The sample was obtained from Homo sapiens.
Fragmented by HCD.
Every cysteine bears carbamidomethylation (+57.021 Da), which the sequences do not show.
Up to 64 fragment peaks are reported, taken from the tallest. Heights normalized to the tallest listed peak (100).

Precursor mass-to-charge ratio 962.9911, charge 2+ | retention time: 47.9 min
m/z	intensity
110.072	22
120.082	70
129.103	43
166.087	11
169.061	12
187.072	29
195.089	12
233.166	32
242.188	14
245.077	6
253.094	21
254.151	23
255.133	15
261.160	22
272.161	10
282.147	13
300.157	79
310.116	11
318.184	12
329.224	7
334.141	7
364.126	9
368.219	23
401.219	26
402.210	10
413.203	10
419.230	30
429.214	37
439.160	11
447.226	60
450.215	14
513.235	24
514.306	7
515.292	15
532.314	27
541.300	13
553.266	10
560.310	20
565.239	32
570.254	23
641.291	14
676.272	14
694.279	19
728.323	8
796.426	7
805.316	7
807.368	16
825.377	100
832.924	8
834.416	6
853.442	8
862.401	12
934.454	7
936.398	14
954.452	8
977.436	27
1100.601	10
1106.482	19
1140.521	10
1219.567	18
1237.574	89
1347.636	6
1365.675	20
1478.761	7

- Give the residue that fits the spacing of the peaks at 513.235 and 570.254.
  With a residue mass of 57.021, glycine (G) matches the gap of 57.019.

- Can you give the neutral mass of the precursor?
  The neutral mass is 1923.968 Da, from (m/z − 1.00728) × 2.

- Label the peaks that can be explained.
    513.235 y4
  570.254 y5 +G
  641.291 y6 +A
  728.323 y7 +S
  825.377 y8 +P
  1140.521 y11 +SVE
  1237.574 y12 +P
  1365.675 y13 +K
  1478.761 y14 +I
  187.072 b2 +EG
  300.157 b3 +I
  447.226 b4 +F
  560.310 b5 +I
  1100.601 b10
  832.924 b16++
  807.368 y8-H2O
  1219.567 y12-H2O
  169.061 b2-H2O
  282.147 b3-H2O
  429.214 b4-H2O
  272.161 a3
  419.230 a4
  532.314 a5
  195.089 GH internal
  233.166 IF-CO internal
  242.188 IK internal
  245.077 DE internal
  253.094 HD internal
  261.160 IF internal
  310.116 GHD internal
  318.184 GIF internal
  413.203 PSVE internal
  439.160 GHDE internal
  565.239 PSAGHD internal
  110.072 imm. H
  120.082 imm. F

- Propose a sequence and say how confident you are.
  {"EGIFIKPSVEPSAGHDEL": "99%"}